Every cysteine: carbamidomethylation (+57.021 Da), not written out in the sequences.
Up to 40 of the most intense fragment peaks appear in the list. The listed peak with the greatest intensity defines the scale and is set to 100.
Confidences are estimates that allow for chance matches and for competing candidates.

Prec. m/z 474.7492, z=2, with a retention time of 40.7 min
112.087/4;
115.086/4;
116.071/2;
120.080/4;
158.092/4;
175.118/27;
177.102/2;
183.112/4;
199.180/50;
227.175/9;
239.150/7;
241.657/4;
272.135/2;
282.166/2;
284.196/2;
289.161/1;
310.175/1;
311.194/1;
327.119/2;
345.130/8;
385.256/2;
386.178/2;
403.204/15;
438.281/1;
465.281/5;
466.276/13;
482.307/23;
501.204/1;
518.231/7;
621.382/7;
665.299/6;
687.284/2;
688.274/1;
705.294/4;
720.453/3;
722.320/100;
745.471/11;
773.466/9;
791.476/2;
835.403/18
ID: IIGFDNNR (confidence 99%)
Modified residues: none; Molecular formula: C41H65N13O13; Precursor mass error: +1.4 ppm; Share of listed intensity explained: 69%; Neutral mass: 947.484 Da
Labelled peaks:
112.087/4 [imm(R-NH3)];
115.086/4 [?];
116.071/2 [?];
120.080/4 [imm(F)];
158.092/4 [y1-NH3];
175.118/27 [y1];
177.102/2 [?];
183.112/4 [?];
199.180/50 [a2];
227.175/9 [b2];
239.150/7 [?];
241.657/4 [?];
272.135/2 [y2-NH3];
282.166/2 [?];
284.196/2 [b3];
289.161/1 [y2];
310.175/1 [?];
311.194/1 [?];
327.119/2 [?];
345.130/8 [?];
385.256/2 [?];
386.178/2 [y3-NH3];
403.204/15 [y3];
438.281/1 [?];
465.281/5 [?];
466.276/13 [?];
482.307/23 [?];
501.204/1 [y4-NH3];
518.231/7 [y4];
621.382/7 [?];
665.299/6 [y5];
687.284/2 [?];
688.274/1 [?];
705.294/4 [y6-NH3];
720.453/3 [?];
722.320/100 [y6];
745.471/11 [?];
773.466/9 [?];
791.476/2 [?];
835.403/18 [y7]

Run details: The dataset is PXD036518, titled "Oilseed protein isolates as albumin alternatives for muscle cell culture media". Recorded for this sample: organism: Brassica napus; material: rapeseed protein isolate; extract: alkaline extraction, acid precipitation, soluble at pH 7.2, ultrafiltration 3 kDa. Digestion of the proteins employed trypsin. Data were collected with HCD fragmentation on Orbitrap Exploris 480.